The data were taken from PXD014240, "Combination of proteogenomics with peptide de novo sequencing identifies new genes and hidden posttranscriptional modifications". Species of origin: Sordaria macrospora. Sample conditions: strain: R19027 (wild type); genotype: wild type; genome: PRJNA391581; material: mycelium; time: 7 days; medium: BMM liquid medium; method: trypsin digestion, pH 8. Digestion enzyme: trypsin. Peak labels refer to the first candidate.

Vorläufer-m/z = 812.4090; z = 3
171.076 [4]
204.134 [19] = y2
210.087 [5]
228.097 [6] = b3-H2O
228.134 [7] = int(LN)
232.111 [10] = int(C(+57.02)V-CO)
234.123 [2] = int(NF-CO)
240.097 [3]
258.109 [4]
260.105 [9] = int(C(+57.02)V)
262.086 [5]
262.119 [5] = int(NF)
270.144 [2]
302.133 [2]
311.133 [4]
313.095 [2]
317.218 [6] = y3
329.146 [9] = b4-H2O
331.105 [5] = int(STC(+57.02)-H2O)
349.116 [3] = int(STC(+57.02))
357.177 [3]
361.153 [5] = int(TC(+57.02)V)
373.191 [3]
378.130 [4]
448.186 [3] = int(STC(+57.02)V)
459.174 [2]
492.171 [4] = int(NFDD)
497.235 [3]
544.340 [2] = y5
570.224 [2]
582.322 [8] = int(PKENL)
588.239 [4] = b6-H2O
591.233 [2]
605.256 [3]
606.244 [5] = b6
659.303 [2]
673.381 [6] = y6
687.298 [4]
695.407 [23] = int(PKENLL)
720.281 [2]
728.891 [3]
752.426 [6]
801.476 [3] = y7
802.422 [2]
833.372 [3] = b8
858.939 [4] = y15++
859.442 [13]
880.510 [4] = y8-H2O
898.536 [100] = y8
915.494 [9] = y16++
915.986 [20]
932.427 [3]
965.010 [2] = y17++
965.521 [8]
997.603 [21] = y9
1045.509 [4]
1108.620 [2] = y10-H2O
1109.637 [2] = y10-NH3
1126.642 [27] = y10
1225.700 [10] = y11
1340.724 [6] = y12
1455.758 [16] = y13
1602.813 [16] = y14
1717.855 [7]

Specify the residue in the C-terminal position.
Lysine, symbol K.

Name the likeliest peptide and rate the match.
#1 ASSTC(+57.02)VLNFDDVEVPKENLLGK, probability 0.99

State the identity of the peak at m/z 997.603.
The identity of the m/z 997.603 peak is y9: the last 9 residues (VPKENLLGK), charge 1+.

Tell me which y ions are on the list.
y2, y3, y5, y6, y7, y8, y9, y10, y11, y12, y13, y14, y15, y16 and y17.

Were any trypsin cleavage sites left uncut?
No cut occurred after K16, so the count is 1.